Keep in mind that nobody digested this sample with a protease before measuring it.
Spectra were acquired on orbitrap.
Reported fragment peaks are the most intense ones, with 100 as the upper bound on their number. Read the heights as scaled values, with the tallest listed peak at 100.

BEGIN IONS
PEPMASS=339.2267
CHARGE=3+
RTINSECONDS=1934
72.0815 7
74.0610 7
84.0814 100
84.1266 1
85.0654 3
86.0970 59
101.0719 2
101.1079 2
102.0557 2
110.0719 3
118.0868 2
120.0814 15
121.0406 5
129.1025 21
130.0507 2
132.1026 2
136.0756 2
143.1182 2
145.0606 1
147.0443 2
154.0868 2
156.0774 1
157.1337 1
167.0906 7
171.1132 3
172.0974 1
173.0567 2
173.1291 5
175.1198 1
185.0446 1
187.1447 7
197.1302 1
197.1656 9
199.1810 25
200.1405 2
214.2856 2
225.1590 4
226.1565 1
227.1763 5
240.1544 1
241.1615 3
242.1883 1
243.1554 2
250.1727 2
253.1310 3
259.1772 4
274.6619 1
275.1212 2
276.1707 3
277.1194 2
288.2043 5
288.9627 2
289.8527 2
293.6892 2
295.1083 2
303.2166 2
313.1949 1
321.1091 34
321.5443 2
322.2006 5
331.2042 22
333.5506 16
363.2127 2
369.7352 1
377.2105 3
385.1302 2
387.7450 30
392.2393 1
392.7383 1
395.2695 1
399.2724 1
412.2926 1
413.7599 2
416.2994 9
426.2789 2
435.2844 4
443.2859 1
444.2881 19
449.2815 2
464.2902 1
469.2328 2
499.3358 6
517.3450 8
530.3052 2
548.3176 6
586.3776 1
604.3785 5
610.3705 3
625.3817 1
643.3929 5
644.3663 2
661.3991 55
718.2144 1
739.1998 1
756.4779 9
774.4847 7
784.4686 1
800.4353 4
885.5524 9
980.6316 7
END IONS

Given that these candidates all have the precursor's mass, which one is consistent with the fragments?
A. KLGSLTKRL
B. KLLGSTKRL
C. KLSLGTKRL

KLLGSTKRL, listed as B. Ion types: b and y; matched: 9 for A, 13 for B and 9 for C.

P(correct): 0.99
Marked peaks:
y1	132.1026
y2	288.2043
y3	416.2994
y4	517.3450
y4^2+	259.1772
y5	604.3785
y6	661.3991
y6^2+	331.2042
y7	774.4847
y7^2+	387.7450
y8^2+	444.2881
b2	242.1883
b4	412.2926
y3-17	399.2724
y3-17^2+	200.1405
y4-18	499.3358
y4-18^2+	250.1727
y5-18^2+	293.6892
y6-18	643.3929
y6-18^2+	322.2006
y7-18	756.4779
y8-18^2+	435.2844
b2-17	225.1590
b4-17	395.2695
b5-18^2+	241.1615
a1	101.1079
precursor-17^3+	333.5506
internal LG-28	143.1182
internal GS	145.0606
internal LG	171.1132
internal LL-28	199.1810
internal LL	227.1763
imm. T	74.0610
imm. K-17	84.0814
imm. L/I	86.0970